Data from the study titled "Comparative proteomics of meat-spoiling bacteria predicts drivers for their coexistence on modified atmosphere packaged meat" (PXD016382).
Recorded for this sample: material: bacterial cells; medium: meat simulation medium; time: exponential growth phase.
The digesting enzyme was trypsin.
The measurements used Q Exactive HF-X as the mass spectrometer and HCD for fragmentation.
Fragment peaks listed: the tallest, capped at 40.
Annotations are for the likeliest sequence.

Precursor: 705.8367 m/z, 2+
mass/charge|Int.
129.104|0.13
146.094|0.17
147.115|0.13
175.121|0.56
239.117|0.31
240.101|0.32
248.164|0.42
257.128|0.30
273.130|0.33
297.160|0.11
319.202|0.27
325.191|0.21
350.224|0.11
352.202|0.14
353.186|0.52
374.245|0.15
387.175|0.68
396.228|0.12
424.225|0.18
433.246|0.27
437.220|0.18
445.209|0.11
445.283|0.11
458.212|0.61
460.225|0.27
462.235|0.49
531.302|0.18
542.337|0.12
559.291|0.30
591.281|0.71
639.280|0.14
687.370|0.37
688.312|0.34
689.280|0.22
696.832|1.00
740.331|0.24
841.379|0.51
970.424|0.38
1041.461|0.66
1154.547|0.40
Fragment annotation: 175.121 -> y(1) +R, 437.220 -> y(3) +FD, 639.280 -> y(5) +SD, 740.331 -> y(6) +T, 841.379 -> y(7) +T, 970.424 -> y(8) +E, 1041.461 -> y(9) +A, 1154.547 -> y(10) +I, 257.128 -> b(2) +QQ, 239.117 -> b(2)-18, 240.101 -> b(2)-17, 352.202 -> b(3)-18, 353.186 -> b(3)-17, 424.225 -> b(4)-17, 696.832 -> precursor-18^2
Putative peptide: QQIAETTSDFDR
Confidence: secure
Formula: C58H91N17O24
Calculated mass: 1409.6423 Da
Precursor error: +11.7 ppm
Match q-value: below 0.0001
Observed mass: 1409.659 Da
Stretches of unproven order: S8-D9, F10-D11